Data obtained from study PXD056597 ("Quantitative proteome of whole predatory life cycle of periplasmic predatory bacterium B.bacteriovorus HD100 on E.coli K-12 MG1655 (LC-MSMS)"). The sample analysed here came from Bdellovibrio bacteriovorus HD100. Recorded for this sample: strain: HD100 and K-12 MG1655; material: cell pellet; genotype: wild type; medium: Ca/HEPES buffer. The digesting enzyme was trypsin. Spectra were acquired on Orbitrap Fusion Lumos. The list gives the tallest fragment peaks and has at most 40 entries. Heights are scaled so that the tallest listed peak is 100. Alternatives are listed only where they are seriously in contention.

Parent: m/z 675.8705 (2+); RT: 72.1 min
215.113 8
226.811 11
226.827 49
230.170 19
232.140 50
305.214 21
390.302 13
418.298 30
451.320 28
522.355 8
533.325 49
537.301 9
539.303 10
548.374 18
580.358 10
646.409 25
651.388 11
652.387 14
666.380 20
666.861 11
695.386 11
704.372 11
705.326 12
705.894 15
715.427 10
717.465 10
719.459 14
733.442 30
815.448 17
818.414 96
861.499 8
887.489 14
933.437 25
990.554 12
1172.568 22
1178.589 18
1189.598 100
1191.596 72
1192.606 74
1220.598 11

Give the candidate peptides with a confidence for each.
  [+304.2071]-IDISWAEGR	high

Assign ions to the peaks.
m/z 818.414: y7
m/z 232.140: y2
m/z 533.325: b2
m/z 733.442: b4
m/z 418.298: b1
m/z 646.409: b3
m/z 933.437: y8
m/z 305.214: tag ion
m/z 390.302: a1
m/z 705.326: y6
m/z 990.554: b6
m/z 666.861: parent-H2O++
m/z 715.427: b4-H2O
m/z 215.113: y2-NH3

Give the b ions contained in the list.
b1, b2, b3, b4 and b6.

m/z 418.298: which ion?
The identity of the m/z 418.298 peak is b1: the first residue (I), charge 1+.

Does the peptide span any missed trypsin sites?
Missed sites: 0.